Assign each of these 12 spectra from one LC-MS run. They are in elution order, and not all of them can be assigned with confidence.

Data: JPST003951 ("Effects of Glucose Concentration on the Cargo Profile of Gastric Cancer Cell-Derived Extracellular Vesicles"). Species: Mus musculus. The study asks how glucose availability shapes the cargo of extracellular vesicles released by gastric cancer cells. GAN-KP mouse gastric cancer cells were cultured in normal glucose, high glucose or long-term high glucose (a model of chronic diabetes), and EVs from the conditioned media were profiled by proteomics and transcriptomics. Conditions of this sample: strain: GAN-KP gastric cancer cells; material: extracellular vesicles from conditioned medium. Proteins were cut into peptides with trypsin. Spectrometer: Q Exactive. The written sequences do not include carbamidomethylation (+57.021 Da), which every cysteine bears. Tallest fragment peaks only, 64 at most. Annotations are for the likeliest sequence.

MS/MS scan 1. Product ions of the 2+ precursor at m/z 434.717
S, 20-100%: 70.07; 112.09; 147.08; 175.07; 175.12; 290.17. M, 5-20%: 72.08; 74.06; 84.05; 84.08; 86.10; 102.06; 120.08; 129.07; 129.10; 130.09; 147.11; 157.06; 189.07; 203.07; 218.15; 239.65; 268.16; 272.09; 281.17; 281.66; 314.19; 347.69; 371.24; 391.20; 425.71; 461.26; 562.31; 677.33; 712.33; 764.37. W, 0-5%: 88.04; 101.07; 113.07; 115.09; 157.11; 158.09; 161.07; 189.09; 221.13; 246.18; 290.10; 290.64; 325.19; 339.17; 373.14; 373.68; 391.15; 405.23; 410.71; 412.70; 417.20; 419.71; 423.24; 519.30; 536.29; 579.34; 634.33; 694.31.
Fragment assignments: 175.12 is y1; 579.34 is y4; 290.17 is y4++; 347.69 is y5++; 391.20 is y6++; 175.07 is b2; 290.10 is b3; 391.15 is b4; 694.31 is b6; 157.11 is y1-H2O; 158.09 is y1-NH3; 314.19 is y2-NH3; 461.26 is y3-NH3; 562.31 is y4-NH3; 281.17 is y4-H2O++; 281.66 is y4-NH3++; 677.33 is y5-NH3; 339.17 is y5-NH3++; 764.37 is y6-NH3; 157.06 is b2-H2O; 272.09 is b3-H2O; 373.14 is b4-H2O; 147.08 is a2; 425.71 is precursor-H2O++; 203.07 is internal-SD; 405.23 is internal-TFR; 74.06 is imm T; 88.04 is imm D; 112.09 is imm R-NH3; 120.08 is imm F
Match: SSDTFRR
Match confidence: strong, 95%
Other possibilities: none in contention
Modified residues: none

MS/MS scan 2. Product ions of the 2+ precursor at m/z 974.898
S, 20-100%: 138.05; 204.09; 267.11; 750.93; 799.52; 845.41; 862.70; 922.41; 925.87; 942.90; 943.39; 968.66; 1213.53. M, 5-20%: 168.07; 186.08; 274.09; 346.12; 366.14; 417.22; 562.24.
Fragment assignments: 417.22 is y4; 267.11 is b2; 942.90 is precursor-CH4SO++
Match: HEEGHM(ox)LNCTCFGQGR
Match confidence: weak, 60%
Other possibilities: none in contention

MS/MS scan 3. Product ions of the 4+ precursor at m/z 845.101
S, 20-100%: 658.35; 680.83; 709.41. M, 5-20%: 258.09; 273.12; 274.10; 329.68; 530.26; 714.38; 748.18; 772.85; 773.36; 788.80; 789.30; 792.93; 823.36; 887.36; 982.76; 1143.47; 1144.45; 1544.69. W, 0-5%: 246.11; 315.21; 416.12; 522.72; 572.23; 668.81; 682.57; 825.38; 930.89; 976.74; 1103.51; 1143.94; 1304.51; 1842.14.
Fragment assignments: 658.35 is y5; 329.68 is y5++; 1103.51 is y9; 1544.69 is y14; 772.85 is y14++; 274.10 is b3; 788.80 is b14++; 416.12 is b4-H2O; 246.11 is a3; 258.09 is internal-CP
Match: DGTCPPVHHGCEDNPCPAGSECVADPREEK
Match confidence: weak, 60%
Other possibilities: none in contention

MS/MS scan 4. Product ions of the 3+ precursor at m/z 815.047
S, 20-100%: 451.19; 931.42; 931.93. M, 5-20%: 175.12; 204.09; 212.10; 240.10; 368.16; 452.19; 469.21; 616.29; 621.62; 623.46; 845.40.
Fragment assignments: 175.12 is y1; 616.29 is y5; 845.40 is y7; 931.42 is y16++; 240.10 is b2; 368.16 is b3; 469.21 is b4; 451.19 is b4-H2O; 212.10 is a2; 931.93 is y16++ iso1
Match: (pyro)-QQQTIPPKHQGPCDQTPSPCR
Match confidence: strong, 90%
Other possibilities: none in contention
Modified residues: cyclisation to pyroglutamate on the N-terminus

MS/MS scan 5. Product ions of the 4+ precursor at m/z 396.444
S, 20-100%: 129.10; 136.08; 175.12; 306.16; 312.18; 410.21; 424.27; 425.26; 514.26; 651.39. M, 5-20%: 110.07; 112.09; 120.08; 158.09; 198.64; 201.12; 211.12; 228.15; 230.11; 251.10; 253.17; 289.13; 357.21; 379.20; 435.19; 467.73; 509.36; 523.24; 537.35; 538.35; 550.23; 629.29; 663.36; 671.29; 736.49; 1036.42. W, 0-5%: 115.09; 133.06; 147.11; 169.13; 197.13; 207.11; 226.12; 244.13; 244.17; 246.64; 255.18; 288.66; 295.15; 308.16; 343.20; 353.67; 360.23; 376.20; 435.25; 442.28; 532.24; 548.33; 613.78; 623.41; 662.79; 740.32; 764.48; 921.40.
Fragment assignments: 175.12 is y1; 306.16 is y2; 550.23 is y4; 353.67 is y5++; 410.21 is y6++; 467.73 is y7++; 532.24 is y8++; 613.78 is y9++; 671.29 is y10++; 357.21 is b3; 158.09 is y1-NH3; 289.13 is y2-NH3; 523.24 is y8-H2O++; 514.26 is internal-EDLR; 112.09 is imm R-NH3; 136.08 is imm Y
Match: LKDYEDLREDMR
Match confidence: very strong, 99%
Other possibilities: none in contention
Modified residues: none

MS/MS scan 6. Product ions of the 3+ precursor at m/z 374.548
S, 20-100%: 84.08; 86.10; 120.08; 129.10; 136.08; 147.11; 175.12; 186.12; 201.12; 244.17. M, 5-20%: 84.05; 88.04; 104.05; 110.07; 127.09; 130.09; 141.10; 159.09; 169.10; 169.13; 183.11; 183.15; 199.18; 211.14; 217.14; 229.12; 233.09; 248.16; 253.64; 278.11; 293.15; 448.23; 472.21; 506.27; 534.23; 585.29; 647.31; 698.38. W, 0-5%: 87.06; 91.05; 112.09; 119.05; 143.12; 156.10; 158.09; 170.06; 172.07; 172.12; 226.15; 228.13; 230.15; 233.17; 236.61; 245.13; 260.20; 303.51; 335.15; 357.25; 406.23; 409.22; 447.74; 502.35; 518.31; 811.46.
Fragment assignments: 175.12 is y1; 448.23 is y3; 585.29 is y4; 293.15 is y4++; 698.38 is y5; 811.46 is y6; 406.23 is y6++; 303.51 is y7+++; 158.09 is y1-NH3; 86.10 is imm L/I; 110.07 is imm H; 112.09 is imm R-NH3
Match: RGPLLHCLR
Match confidence: strong, 90%
Other possibilities: none in contention
Modified residues: only the fixed ones

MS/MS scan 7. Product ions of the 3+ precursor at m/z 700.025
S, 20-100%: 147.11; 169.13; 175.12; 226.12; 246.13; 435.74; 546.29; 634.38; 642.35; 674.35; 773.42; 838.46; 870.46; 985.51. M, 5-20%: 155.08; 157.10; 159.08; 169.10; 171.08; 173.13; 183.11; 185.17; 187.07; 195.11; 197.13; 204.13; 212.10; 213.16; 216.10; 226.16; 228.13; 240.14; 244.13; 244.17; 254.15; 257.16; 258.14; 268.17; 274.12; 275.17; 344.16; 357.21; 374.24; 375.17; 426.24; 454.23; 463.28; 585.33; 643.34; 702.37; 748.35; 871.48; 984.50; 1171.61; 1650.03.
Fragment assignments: 147.11 is y1; 275.17 is y2; 374.24 is y3; 546.29 is y5; 674.35 is y7; 773.42 is y8; 870.46 is y9; 435.74 is y9++; 984.50 is y11; 244.13 is b2; 357.21 is b3; 585.33 is b5; 642.35 is b6; 838.46 is b8; 985.51 is b9; 257.16 is y2-H2O; 258.14 is y2-NH3; 748.35 is y16-H2O++; 226.12 is b2-H2O; 454.23 is b4-H2O; 155.08 is internal-GP; 157.10 is internal-VG; 159.08 is internal-EG-CO; 169.13 is internal-PV-CO; 187.07 is internal-EG; 197.13 is internal-PV; 212.10 is internal-GGP; 228.13 is internal-VQ; 254.15 is internal-GPV; 268.17 is internal-LGP; 344.16 is internal-PVM(ox)
Match: KDIDLGPVM(ox)EGGPVGAGDVQK
Match confidence: very strong, 99%
Other possibilities: none in contention
Modified residues: oxidation on M9

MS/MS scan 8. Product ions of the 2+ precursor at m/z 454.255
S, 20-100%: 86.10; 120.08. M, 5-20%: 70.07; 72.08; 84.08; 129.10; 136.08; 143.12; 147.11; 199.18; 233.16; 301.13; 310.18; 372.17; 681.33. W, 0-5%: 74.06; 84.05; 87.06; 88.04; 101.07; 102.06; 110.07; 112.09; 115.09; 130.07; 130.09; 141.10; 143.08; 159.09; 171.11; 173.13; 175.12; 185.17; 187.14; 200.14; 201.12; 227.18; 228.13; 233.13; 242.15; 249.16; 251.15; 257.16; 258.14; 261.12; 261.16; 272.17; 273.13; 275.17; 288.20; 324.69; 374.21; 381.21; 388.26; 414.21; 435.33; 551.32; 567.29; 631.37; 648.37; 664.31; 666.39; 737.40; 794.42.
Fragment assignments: 147.11 is y1; 310.18 is y2; 381.21 is y3; 567.29 is y4; 681.33 is y5; 794.42 is y6; 227.18 is b2; 129.10 is y1-H2O; 130.09 is y1-NH3; 664.31 is y5-NH3; 199.18 is a2; 200.14 is internal-LN-CO; 228.13 is internal-LN; 273.13 is internal-NW-CO; 301.13 is internal-NW; 372.17 is internal-NWA; 414.21 is internal-LNW; 84.08 is imm K-NH3; 86.10 is imm L/I; 87.06 is imm N; 136.08 is imm Y; 159.09 is imm W
Match: LLNWAYK
Match confidence: very strong, 99%
Other possibilities: none in contention
Modified residues: none

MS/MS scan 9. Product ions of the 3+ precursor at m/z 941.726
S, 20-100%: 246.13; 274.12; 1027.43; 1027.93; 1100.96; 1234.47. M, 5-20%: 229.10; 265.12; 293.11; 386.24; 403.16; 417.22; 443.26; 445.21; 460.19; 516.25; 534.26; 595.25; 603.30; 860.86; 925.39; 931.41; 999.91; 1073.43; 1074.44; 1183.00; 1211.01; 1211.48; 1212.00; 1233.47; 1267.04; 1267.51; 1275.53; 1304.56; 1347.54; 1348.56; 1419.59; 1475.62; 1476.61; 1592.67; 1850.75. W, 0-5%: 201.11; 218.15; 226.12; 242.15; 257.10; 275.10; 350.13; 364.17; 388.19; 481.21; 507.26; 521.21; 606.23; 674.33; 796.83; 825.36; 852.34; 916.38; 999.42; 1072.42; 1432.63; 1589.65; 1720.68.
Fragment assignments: 218.15 is y2; 386.24 is y4; 443.26 is y5; 603.30 is y6; 674.33 is y7; 931.41 is y9; 1304.56 is y12; 1432.63 is y13; 1592.67 is y14; 796.83 is y14++; 860.86 is y15++; 925.39 is y16++; 1027.43 is y18++; 1100.96 is y19++; 1211.01 is y21++; 1275.53 is y22++; 274.12 is b2; 403.16 is b3; 460.19 is b4; 852.34 is y15-NH3++; 916.38 is y16-H2O++; 246.13 is a2; 226.12 is internal-GPA; 350.13 is internal-EGY; 481.21 is internal-FGFE; 1027.93 is y18++ iso1
Match: CLEGYFGFEQCQGCRPCACGPAAK
Match confidence: very strong, 99%
Other possibilities: none in contention
Modified residues: only the fixed ones

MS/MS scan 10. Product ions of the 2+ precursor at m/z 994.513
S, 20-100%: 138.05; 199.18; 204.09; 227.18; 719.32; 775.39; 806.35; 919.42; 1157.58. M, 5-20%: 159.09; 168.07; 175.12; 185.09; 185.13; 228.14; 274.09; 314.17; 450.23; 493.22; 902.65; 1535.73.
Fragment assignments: 493.22 is y3; 719.32 is y5; 806.35 is y6; 919.42 is y7; 227.18 is b2; 199.18 is a2; 185.09 is internal-SP; 228.14 is internal-VQ; 159.09 is imm W
Match: LLVQSSAEQLLSPECWK
Match confidence: strong, 90%
Other possibilities: none in contention
Modified residues: only the fixed ones

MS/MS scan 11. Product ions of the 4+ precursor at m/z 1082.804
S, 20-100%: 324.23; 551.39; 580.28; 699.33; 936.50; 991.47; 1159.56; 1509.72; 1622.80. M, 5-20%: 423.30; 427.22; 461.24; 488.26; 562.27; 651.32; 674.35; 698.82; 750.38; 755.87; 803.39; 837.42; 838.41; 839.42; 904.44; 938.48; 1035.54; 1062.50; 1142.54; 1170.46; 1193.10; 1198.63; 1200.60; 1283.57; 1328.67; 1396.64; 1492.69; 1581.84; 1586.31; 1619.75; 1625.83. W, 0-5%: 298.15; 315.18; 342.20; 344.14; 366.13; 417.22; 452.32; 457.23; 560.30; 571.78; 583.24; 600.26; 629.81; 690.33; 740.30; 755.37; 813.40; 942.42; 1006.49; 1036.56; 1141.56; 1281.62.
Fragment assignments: 461.24 is y4; 560.30 is y5; 674.35 is y6; 803.39 is y7; 904.44 is y8; 991.47 is y9; 1062.50 is y10; 1159.56 is y11; 580.28 is y11++; 629.81 is y12++; 1581.84 is y15; 1193.10 is y22++; 342.20 is b3; 457.23 is b4; 1006.49 is b9; 1281.62 is b11; 1396.64 is b12; 698.82 is b12++; 1509.72 is b13; 755.37 is b13++; 1622.80 is b14; 1141.56 is y11-H2O; 1142.54 is y11-NH3; 571.78 is y11-NH3++; 1492.69 is b13-NH3; 315.18 is internal-WK; 324.23 is internal-PLL; 344.14 is internal-LDD; 423.30 is internal-PLLV; 452.32 is internal-KPLL; 600.26 is internal-PASTEN; 740.30 is internal-PHDQFD; 699.33 is b12++ iso1
Match: ILDDLSPHDQFDLISFSSEATTWKPLLVPASTENVNEAK
Match confidence: strong, 90%
Other possibilities: none in contention
Modified residues: none

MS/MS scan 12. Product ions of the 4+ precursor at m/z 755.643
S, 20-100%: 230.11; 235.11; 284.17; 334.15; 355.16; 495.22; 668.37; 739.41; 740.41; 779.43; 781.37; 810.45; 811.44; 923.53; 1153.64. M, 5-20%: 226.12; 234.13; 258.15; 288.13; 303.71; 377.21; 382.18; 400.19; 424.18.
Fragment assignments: 284.17 is y2; 668.37 is y6; 739.41 is y7; 810.45 is y8; 923.53 is y9; 235.11 is b2; 382.18 is b3; 781.37 is b6; 226.12 is internal-APG; 230.11 is internal-TQ; 258.15 is internal-SAV; 334.15 is internal-FW; 355.16 is internal-PGAE
Match: SFFWNVAPGAESAVASFVTQLAAAEALHK
Match confidence: strong, 90%
Other possibilities: none in contention
Modified residues: none